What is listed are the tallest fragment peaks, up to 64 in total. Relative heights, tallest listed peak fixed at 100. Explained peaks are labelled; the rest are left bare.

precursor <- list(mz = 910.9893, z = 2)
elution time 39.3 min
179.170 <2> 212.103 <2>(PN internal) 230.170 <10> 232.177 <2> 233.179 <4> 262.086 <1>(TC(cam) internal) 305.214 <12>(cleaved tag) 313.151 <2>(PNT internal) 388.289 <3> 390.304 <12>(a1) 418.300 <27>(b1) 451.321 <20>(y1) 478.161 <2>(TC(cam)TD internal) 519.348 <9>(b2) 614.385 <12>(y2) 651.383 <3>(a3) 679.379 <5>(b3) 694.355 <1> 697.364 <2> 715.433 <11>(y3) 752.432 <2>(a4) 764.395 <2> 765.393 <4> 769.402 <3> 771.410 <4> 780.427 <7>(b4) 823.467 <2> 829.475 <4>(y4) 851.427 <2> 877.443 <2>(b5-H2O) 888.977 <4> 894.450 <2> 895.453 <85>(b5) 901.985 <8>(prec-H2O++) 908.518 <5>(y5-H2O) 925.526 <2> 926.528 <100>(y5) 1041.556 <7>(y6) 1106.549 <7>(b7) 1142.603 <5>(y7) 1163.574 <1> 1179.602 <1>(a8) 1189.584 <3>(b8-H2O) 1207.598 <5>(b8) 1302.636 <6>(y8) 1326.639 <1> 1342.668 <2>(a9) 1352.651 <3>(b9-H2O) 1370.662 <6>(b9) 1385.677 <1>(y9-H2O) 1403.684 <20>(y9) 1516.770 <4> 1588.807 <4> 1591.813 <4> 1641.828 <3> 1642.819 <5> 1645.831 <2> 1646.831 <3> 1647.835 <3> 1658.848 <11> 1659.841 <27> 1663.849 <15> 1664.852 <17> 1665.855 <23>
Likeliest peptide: (tmtpro)-ITC(cam)TDPNTYK(tmtpro) - 99%
Precursor error: +0.3 ppm; Explained intensity: 70%; Cleavages seen: 9 of 9; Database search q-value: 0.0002; Protein match: Aggrecan core protein (Acan, Q61282); Residues whose order the peaks leave open: none

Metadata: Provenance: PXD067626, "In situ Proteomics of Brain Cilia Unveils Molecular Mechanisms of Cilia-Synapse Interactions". Species: Mus musculus. Streptavidin bead enrichment of biotinylated proteins, on-bead trypsin digestion, TMTpro labelling, pooling, high-pH reversed-phase fractionation (6 or 12 fractions); nanoLC on Accucore C18 with FAIMS on Orbitrap Exploris 480 or Ascend, HCD MS2. Conditions of this sample: extract: streptavidin-enriched biotinylated proteins; fraction: fraction 6. The proteins were cleaved with trypsin. Fragmentation mode: HCD.